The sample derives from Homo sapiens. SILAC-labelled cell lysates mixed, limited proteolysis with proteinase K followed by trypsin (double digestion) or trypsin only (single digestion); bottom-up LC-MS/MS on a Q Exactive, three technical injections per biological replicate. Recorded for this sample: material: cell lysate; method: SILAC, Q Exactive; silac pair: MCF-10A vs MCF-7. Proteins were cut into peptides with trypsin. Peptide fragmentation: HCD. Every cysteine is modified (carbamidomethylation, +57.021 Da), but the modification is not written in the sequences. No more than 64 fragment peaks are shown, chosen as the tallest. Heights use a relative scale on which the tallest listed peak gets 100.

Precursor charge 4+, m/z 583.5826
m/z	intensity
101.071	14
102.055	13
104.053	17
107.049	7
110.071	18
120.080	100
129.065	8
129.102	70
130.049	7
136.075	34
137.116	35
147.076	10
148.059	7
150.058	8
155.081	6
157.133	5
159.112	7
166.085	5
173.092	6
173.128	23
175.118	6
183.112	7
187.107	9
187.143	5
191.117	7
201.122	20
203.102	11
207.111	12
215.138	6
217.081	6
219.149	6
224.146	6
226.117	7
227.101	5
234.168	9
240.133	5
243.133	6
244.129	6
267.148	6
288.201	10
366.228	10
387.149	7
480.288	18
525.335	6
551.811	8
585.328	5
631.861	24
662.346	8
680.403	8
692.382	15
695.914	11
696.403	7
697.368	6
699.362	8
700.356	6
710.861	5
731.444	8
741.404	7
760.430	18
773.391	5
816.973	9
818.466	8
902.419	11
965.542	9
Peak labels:
mz,ion
175.118,y1
288.201,y2
631.861,y10^2+
695.914,y11^2+
760.430,y12^2+
816.973,y13^2+
692.382,y17^3+
129.065,b2
699.362,b7
240.133,b3-17
120.080,b3-18^2+
101.071,a2
102.055,immonium E
136.075,immonium Y
Interpretation: GAKAEEILEKGLKVREYELR
Estimated confidence: 90%
Chemical formula: C103H175N29O32 | Monoisotopic mass: 2330.2958 Da | Matched intensity: 35% | Bond coverage: 8 of 19 | From protein: Large ribosomal subunit protein uL5 (RPL11, P62913) | Residues: 76-95 | Taxon: Homo sapiens | Observed mass: 2330.301 Da | Residues whose order the peaks leave open: G1-A2, A4-I7, G11-E18